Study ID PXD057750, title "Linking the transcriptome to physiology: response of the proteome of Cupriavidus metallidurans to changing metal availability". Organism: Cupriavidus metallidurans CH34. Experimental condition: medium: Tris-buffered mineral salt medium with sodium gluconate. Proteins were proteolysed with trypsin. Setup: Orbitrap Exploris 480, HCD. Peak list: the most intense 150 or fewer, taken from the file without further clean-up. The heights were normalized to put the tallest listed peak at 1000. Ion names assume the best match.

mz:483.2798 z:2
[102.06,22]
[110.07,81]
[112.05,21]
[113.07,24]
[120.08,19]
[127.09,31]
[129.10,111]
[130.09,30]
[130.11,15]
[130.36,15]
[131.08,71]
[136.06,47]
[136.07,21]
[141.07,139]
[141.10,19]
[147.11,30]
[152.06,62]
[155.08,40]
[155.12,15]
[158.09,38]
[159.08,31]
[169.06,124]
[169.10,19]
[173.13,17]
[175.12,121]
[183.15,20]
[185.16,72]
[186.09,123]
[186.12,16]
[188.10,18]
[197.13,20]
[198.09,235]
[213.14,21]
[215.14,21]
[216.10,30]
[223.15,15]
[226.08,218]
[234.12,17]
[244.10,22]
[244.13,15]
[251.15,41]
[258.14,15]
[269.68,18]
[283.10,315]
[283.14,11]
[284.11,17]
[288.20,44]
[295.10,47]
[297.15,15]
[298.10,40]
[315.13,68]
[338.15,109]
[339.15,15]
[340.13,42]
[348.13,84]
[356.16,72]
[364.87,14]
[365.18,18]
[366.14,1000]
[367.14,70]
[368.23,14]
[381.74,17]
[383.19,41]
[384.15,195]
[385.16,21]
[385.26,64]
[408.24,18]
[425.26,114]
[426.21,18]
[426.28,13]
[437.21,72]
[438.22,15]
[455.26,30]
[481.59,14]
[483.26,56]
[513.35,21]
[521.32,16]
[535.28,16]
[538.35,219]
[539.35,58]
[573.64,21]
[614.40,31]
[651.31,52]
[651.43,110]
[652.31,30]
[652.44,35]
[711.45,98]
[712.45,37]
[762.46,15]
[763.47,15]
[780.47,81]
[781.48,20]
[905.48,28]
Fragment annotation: immonium E = 102.06; immonium H = 110.07; a2 = 158.09; b2-NH3 = 169.06; y1 = 175.12; b2 = 186.09; y4++ = 269.68; y2 = 288.20; b3-NH3 = 298.10; b3 = 315.13; y6-H2O++ = 381.74; y3-NH3 = 408.24; y3 = 425.26; y4-NH3 = 521.32; y4 = 538.35; y4 iso1 = 539.35; y5 = 651.43; y5 iso1 = 652.44; y6-H2O = 762.46; y6-H2O iso1 = 763.47; y6 = 780.47; y6 iso1 = 781.48
Potential peptides: {"ANEILHIR": "99%"}
Theoretical neutral mass: 964.5454 Da | Error: -0.4 ppm | Explained intensity: 25% | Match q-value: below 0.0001 | Protein: Transcriptional regulator, Xre/Cro/CI family (Rmet_4110, Q1LFU9) | Position in protein: 95-102 | Species: Cupriavidus metallidurans | Observed mass: 964.545 Da